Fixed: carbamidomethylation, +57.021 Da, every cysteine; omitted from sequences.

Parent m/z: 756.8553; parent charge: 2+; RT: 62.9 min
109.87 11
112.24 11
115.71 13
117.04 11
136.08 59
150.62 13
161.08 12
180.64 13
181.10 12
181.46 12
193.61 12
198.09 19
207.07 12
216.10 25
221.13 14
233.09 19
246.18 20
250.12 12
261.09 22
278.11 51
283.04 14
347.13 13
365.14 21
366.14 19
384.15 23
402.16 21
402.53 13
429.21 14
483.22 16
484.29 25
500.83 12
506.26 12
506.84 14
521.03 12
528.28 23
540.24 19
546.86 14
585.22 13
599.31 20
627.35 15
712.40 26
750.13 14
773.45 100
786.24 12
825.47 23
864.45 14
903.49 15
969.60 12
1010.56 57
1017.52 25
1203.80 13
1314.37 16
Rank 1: YNSMDEPPAYVVK
Confidence: 90%
Modifications: none
Elemental formula: C68H101N15O22S
Calculated mass: 1511.6966 Da
Mass error: -0.4 ppm
Intensity explained: 36%
Backbone bonds with an ion: 5 of 12
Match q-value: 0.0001
Source protein: protein disulfide-isomerase (TXNDC5, A0A671VRA8)
Organism: Sparus aurata
Residues the ladder does not order: Y1-N2, D5-E6, P7-V11, V12-K13
Peak labels:
136.08,Y immonium
246.18,y2
250.12,a2
261.09,b2-NH3
278.11,b2
347.13,b3-H2O
365.14,b3
429.21,int. PPAY
528.28,int. PPAYV
627.35,int. PPAYVV
773.45,y7
1017.52,y9
Another precursor seems to contribute: EGSQVGQLIDSHIK, charge 2, m/z 755.90; its peaks: b4 402.16, y4 484.29, y5 599.31, y6 712.40, y7 825.47, y9 1010.56

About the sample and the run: Derived from Sparus aurata. Sample conditions: material: liver; trial: net handling; time: 45 days. The peptides come from proteins digested with trypsin. Spectra were acquired on Q Exactive.